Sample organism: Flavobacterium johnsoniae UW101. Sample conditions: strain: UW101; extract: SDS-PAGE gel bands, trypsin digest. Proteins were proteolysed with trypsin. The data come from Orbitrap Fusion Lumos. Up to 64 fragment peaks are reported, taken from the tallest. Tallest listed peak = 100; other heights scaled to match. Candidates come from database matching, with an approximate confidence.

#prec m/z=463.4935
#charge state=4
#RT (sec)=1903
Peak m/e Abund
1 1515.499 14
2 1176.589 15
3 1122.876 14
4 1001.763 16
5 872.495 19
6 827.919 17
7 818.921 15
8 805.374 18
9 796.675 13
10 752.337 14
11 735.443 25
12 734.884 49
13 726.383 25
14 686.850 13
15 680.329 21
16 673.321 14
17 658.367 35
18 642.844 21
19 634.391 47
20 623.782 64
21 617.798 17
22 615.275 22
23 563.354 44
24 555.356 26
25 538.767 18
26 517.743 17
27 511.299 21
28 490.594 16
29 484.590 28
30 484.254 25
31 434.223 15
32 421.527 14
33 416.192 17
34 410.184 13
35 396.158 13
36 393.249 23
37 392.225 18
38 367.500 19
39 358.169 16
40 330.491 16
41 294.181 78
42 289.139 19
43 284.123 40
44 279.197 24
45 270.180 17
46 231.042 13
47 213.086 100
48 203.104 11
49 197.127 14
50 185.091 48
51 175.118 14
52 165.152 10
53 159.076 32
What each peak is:
ion	m/z
b(2)	197.127
int GLV	270.180
int PDA	284.123
y(2)	294.181
y(3)	393.249
y(5)	563.354
y(6)	634.391
y(11)^2+	642.844
b(13)^2+	673.321
y(13)^2+	734.884
y(7)	735.443
y(15)-18^2+	818.921
y(15)^2+	827.919
y(8)	872.495
Best candidate: VPDAPSHFQHTAGLVFK
Match confidence: 99%
Mods: none
Matched intensity: 33%
Protein: OmpA/MotB domain protein (Fjoh_0697, A5FM39)
Location: 199-215
Species: Flavobacterium johnsoniae
Neutral mass: 1849.945 Da
Specificity: one end was not made by the enzyme
Order taken from the database: V1-P2, D3-A4, P5-S6, H7-Q9, F16-K17